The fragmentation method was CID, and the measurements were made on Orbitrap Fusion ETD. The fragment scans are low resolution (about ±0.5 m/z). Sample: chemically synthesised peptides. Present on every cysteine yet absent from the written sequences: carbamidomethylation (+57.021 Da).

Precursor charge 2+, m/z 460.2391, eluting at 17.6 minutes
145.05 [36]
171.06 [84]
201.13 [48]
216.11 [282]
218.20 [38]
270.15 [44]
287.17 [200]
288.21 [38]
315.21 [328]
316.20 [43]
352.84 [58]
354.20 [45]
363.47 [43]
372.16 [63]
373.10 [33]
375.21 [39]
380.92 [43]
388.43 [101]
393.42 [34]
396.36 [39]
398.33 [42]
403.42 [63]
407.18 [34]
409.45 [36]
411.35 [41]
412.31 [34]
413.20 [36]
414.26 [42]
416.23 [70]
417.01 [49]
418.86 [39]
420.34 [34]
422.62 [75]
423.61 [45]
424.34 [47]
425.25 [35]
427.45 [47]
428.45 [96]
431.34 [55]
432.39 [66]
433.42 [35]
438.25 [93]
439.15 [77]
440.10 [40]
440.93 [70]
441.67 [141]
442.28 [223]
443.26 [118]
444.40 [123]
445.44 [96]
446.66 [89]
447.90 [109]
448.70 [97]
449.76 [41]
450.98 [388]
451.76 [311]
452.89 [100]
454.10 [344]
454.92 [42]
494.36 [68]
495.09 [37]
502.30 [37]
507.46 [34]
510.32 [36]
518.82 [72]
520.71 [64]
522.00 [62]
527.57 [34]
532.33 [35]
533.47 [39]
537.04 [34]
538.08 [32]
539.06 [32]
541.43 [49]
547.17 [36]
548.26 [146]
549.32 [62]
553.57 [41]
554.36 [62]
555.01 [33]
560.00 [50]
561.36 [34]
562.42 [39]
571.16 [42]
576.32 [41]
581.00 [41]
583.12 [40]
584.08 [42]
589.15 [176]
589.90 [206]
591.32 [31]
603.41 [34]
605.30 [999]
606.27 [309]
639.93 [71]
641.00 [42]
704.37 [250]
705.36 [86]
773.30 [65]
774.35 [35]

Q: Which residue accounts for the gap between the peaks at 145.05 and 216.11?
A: With a residue mass of 71.04, alanine (A) matches the gap of 71.06.

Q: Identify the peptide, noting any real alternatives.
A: SGAVGGCLAK, probability 99%

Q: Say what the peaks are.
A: 218.20 y2 +AK; 548.26 y5 +GCL; 605.30 y6 +G; 704.37 y7 +V; 388.43 y8^2+ +A; 145.05 b2 +SG; 216.11 b3 +A; 315.21 b4 +V; 372.16 b5 +G; 589.15 b7 +GC; 773.30 b9 +LA; 201.13 y2-NH3; 354.20 b5-H2O; 287.17 a4; 450.98 parent-H2O^2+; 549.32 y5 iso1; 606.27 y6 iso1; 705.36 y7 iso1; 774.35 b9 iso1

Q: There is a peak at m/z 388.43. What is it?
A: The peak at m/z 388.43 belongs to y8^2+, i.e. the last 8 residues (AVGGCLAK), charge 2+.

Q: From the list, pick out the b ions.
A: b2, b3, b4, b5, b7 and b9.

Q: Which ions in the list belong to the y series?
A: y2, y5, y6, y7 and y8.